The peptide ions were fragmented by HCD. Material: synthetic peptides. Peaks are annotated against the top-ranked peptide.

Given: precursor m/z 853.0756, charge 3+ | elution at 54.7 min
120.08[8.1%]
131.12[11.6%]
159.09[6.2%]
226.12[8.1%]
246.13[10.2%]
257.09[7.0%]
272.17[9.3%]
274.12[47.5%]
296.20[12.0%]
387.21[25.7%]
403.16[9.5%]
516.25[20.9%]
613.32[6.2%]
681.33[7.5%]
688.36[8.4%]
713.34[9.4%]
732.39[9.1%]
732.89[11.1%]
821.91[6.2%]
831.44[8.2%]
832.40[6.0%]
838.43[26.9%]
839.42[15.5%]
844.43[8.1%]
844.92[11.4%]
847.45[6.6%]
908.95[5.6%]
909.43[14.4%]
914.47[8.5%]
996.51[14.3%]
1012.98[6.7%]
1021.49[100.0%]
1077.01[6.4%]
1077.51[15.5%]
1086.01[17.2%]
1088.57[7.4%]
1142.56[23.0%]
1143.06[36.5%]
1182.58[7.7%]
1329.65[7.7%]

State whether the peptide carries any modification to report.
Yes, carbamidomethylation on C2.

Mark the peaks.
272.17 y2 +PR, 613.32 y5 +GHF, 838.43 y7 +PQ, 996.51 y9 +SA, 1182.58 y10 +W, 1329.65 y11 +F, 1021.49 y17++, 1086.01 y18++ +E, 1142.56 y19++ +L, 274.12 b2 +LC[Carbamidomethyl], 387.21 b3 +L, 516.25 b4 +E, 1012.98 y17-NH3++, 1077.01 y18-H2O++, 1077.51 y18-NH3++, 246.13 a2, 226.12 int(PQ), 403.16 int(C[Carbamidomethyl]LE), 120.08 immonium F, 159.09 immonium W, 1143.06 y19++ 13C

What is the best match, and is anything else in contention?
LC[Carbamidomethyl]LEPQQLMDFWSAPQGHFPR (high)